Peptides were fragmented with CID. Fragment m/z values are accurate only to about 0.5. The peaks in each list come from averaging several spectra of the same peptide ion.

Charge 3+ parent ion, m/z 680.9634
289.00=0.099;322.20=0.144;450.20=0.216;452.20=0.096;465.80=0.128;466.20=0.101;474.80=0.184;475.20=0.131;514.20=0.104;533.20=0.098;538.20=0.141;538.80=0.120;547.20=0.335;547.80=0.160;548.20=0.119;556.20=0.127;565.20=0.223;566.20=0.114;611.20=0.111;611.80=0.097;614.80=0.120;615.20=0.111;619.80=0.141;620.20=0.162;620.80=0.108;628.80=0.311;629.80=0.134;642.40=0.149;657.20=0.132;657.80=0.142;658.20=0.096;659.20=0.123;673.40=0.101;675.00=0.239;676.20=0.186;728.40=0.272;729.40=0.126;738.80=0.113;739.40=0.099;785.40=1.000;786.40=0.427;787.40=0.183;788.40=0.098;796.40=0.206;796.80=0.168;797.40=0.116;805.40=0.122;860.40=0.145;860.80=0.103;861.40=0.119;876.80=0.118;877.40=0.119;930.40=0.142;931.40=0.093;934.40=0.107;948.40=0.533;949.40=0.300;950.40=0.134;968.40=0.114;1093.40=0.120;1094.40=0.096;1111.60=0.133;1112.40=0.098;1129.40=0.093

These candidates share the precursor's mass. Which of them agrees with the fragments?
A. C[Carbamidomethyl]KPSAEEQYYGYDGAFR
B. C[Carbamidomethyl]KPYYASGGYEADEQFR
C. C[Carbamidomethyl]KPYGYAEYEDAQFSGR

Option A.

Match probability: 99%
Annotated peaks:
ion	m/z
y2	322.20
y4	450.20
b8^2 or y8-H2O^2	465.80
y8^2	474.80
b9^2	547.20
y9^2	556.20
y5	565.20
b10^2	628.80
b11^2	657.20
parent-H2O^3	675.00
y6	728.40
y6 iso1	729.40
b12^2	738.80
y7	785.40
y7 iso1	786.40
b13^2	796.40
b15^2	860.40
y15^2	876.80
b8	930.40
b8 iso1	931.40
y8	948.40
y8 iso1	949.40
b9	1093.40
b9 iso1	1094.40